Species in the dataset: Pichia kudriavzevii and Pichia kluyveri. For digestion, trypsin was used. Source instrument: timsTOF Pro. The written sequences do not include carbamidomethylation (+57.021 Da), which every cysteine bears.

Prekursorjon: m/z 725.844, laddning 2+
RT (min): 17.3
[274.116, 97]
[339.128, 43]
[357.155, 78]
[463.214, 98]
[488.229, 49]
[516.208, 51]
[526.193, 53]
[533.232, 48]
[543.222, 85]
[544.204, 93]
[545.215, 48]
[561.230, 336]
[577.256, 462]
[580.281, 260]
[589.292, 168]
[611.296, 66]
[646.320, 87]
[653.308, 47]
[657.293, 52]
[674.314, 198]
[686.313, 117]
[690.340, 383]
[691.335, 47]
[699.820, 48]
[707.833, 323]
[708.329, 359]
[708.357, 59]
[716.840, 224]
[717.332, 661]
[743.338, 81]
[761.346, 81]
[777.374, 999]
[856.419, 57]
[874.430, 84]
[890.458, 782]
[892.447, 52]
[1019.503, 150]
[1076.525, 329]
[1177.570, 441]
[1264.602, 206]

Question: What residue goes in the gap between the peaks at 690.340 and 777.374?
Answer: The spacing of 87.034 matches serine (S), whose residue mass is 87.032.

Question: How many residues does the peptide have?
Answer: 13 residues.

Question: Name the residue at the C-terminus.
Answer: Lysine (K)

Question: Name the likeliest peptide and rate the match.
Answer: WSTGELSINNSDK
Confidence: 0.99

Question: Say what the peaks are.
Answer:
  274.116 b2
  357.155 b3-H2O
  463.214 y4
  533.232 a5
  543.222 b5-H2O
  561.230 b5
  577.256 y5
  580.281 y11-H2O++
  589.292 y11++
  646.320 a6
  674.314 b6
  690.340 y6
  716.840 precursor-H2O++
  717.332 precursor-NH3++
  743.338 b7-H2O
  761.346 b7
  777.374 y7
  856.419 b8-H2O
  874.430 b8
  890.458 y8
  1019.503 y9
  1076.525 y10
  1177.570 y11
  1264.602 y12

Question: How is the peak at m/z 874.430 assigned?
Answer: The ion at m/z 874.430 is b8, corresponding to the first 8 residues (WSTGELSI), charge 1+.

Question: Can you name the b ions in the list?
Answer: b2, b5, b6, b7 and b8.